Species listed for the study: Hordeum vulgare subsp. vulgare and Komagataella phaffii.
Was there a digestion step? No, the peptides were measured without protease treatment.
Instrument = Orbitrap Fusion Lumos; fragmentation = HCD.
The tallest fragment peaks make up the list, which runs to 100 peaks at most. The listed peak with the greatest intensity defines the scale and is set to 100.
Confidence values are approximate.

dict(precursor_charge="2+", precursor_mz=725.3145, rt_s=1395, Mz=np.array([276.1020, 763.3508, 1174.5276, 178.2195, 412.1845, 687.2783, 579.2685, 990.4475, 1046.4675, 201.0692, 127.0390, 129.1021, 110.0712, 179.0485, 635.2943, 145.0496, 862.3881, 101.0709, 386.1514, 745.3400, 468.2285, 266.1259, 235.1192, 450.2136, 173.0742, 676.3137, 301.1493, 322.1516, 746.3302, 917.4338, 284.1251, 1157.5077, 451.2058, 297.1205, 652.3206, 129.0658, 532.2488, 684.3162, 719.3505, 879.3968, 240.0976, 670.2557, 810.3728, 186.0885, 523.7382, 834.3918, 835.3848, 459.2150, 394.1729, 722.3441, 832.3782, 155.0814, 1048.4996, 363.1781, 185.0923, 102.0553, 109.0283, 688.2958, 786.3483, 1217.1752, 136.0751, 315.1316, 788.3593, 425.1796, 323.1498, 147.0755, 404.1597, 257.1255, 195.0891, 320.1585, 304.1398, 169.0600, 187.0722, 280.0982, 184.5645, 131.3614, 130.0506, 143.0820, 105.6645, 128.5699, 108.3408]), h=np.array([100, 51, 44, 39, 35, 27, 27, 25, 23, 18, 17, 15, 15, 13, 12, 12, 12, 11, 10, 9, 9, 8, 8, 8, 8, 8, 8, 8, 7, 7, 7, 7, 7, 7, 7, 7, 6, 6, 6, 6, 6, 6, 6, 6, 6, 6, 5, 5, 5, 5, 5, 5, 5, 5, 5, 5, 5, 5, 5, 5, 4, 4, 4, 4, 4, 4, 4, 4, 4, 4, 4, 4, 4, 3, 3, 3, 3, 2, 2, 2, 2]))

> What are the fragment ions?
  276.1020 y2
  763.3508 b7
  1174.5276 b11
  412.1845 int(QPGE)
  687.2783 y6
  1046.4675 b10
  110.0712 immonium H
  179.0485 y1
  635.2943 b6
  101.0709 immonium Q
  386.1514 y3-H2O
  745.3400 b7-H2O
  266.1259 int(HQ)
  235.1192 int(PH)
  450.2136 b4
  676.3137 int(PHQGQQ)
  322.1516 b3
  746.3302 b7-NH3
  284.1251 int(PGE)
  1157.5077 b11-NH3
  451.2058 int(HQGQ)
  297.1205 int(GEQ-H2O)
  670.2557 y6-NH3
  186.0885 int(QG)
  523.7382 b10 2+
  459.2150 b9 2+
  155.0814 int(PG)
  363.1781 int(PHQ)
  185.0923 b2
  102.0553 immonium E
  315.1316 int(GEQ)
  323.1498 int(HQG)
  404.1597 y3
  257.1255 int(QQ)
  304.1398 b3-H2O
  169.0600 int(GE-H2O)
  187.0722 int(GE)

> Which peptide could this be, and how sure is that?
SPHQGQQPGEQPC(+57.02) [very high]

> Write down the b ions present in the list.
b2, b3, b4, b6, b7, b9, b10 and b11.

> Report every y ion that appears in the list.
y1, y2, y3 and y6.